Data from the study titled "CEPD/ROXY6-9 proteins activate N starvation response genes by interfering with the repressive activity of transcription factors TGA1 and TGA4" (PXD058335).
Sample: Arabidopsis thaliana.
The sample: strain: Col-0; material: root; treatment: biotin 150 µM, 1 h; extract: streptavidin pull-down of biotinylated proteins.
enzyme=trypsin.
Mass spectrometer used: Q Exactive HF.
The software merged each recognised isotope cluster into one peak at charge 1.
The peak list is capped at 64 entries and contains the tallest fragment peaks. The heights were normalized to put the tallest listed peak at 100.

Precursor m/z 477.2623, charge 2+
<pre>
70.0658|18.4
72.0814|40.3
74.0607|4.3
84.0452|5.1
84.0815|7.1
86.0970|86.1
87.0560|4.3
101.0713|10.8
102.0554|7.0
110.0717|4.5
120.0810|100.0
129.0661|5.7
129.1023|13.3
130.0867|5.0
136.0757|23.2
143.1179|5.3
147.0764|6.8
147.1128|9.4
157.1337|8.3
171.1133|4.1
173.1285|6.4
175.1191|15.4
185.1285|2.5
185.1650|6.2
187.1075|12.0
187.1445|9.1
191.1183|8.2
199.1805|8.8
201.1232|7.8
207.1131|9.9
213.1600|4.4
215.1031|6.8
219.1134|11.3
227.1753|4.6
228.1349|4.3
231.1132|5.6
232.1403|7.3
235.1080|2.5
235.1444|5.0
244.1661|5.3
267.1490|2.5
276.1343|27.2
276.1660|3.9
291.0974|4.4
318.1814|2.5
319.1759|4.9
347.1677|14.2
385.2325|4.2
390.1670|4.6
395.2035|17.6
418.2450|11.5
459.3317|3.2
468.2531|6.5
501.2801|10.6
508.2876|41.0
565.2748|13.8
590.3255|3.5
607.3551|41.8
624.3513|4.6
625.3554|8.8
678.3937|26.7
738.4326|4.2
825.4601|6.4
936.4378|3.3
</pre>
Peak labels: 175.1191 -> y1+ +R, 232.1403 -> y2+ +G, 395.2035 -> y3+ +Y, 508.2876 -> y4+ +L, 607.3551 -> y5+ +V, 678.3937 -> y6+ +A, 825.4601 -> y7+ +F, 129.0661 -> b2+ +GA, 276.1343 -> b3+ +F, 347.1677 -> b4+ +A, 590.3255 -> y5-NH3+, 101.0713 -> a2+, 319.1759 -> a4+, 468.2531 -> parent-H2O++, 143.1179 -> internal AV-CO, 171.1133 -> internal AV, 185.1650 -> internal VL-CO, 191.1183 -> internal AF-CO, 213.1600 -> internal VL, 219.1134 -> internal AF, 318.1814 -> internal FAV, 72.0814 -> Imm-V, 86.0970 -> Imm-L/I, 120.0810 -> Imm-F, 136.0757 -> Imm-Y
Match: GAFAVLYGR
Confidence: very high, 99%
Other possibilities: none found
Molecular formula: C45H68N12O11 | Calculated monoisotopic mass: 952.5131 Da | Precursor mass error: -3.1 ppm | Matched intensity: 66% | Bond coverage: 7 of 8 | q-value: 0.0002